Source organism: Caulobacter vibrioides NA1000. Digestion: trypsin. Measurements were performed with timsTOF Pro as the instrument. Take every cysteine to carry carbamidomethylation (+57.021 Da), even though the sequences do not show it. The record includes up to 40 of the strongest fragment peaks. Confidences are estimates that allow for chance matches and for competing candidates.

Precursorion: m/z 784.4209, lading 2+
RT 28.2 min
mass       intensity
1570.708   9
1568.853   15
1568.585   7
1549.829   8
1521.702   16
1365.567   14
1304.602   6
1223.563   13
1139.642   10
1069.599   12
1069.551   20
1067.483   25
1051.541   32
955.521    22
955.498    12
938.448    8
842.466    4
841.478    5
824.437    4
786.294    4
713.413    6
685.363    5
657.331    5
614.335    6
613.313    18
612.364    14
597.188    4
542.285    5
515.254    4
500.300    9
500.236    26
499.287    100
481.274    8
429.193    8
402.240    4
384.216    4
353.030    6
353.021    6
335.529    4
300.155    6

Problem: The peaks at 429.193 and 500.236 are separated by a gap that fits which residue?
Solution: A gap of 71.043 fits alanine (A), residue mass 71.037.

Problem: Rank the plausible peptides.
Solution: AEVEAINQTLPPGTK, probability 99%

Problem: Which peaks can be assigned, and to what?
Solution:
y5	499.287
b10-H2O	1051.541
b5	500.236
y9	955.521
b10	1069.551
b6	613.313
y6	612.364
y11	1139.642
b9-H2O	938.448
y5-H2O	481.274
b4	429.193
y7	713.413
b3	300.155
y8	841.478
y4	402.240

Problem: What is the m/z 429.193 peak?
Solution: What appears at m/z 429.193 is b4, namely the first 4 residues (AEVE), charge 1+.

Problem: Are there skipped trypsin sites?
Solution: Zero missed sites.